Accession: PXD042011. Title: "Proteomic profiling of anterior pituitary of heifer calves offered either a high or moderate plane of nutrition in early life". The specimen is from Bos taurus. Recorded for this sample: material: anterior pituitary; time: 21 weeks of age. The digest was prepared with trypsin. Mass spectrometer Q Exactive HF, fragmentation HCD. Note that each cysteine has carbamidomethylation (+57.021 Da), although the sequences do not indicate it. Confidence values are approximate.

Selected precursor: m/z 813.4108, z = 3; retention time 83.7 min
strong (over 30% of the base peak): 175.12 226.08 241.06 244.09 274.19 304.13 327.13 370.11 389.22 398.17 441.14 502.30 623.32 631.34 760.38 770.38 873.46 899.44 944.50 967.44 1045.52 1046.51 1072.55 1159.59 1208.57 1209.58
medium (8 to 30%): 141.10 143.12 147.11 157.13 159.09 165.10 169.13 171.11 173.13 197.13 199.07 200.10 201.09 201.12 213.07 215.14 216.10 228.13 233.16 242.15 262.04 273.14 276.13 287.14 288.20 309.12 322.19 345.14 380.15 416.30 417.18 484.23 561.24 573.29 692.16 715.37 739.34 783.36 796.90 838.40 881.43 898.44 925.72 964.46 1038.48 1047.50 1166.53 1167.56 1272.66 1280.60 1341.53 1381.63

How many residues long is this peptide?
23 residues long.

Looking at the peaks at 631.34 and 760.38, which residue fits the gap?
Spacing 129.04 -> glutamate (E), residue mass 129.04.

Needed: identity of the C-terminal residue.
The residue is lysine (K).

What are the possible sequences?
  VQAHSSEVEAQLSQALEELGGQK [high, 99%]

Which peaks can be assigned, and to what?
1159.59  y11
873.46  y8
389.22  y4
967.44  b9
944.50  y9
1045.52  b20-17^2
502.30  y5
760.38  y7
631.34  y6
1072.55  y10
838.40  b8
1166.53  b11
228.13  b2
1038.48  b10
739.34  b7
147.11  y1
1272.66  y12
484.23  b9^2

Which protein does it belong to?
Mitotic spindle assembly checkpoint protein MAD1 (MAD1L1, A0A3Q1MWV1), residues 507 to 529.

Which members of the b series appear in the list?
b2, b7, b8, b9, b10 and b11.

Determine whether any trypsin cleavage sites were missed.
No missed sites.